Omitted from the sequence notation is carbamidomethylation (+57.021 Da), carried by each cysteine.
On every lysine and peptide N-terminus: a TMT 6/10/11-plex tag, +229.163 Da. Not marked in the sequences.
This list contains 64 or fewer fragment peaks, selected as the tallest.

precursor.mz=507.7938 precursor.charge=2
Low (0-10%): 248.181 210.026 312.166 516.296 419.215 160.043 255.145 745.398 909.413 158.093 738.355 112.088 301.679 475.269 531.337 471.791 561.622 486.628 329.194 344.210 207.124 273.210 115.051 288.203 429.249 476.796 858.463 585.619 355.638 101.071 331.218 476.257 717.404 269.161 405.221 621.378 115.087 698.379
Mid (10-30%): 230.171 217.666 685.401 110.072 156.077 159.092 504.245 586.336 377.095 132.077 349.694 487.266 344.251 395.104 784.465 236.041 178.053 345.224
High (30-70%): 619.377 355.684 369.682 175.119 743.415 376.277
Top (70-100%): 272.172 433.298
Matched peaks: 112.088 Imm-R-NH3, 158.093 y1-NH3, 175.119 y1, 230.171 whole tag, 255.145 y2-NH3, 272.172 y2, 331.218 b1, 531.337 b3, 743.415 b5
What it could be:
1) TLSPDPR: 0.90
Monoisotopic mass: 1013.5708 Da
Error: +2.2 ppm
Matched intensity: 23%
Backbone bonds with an ion: 4 of 6
Order not fixed by the main ion series: L2-S3, P4-D5

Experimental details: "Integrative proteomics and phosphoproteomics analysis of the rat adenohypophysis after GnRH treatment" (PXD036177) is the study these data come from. Organism(s): Rattus norvegicus. Sample details: material: adenohypophysis; multiplexed conditions: negative control and GnRH (gonadorelin) treated. The digest was prepared with trypsin. Tandem mass spectra were obtained on Q Exactive HF by means of HCD fragmentation.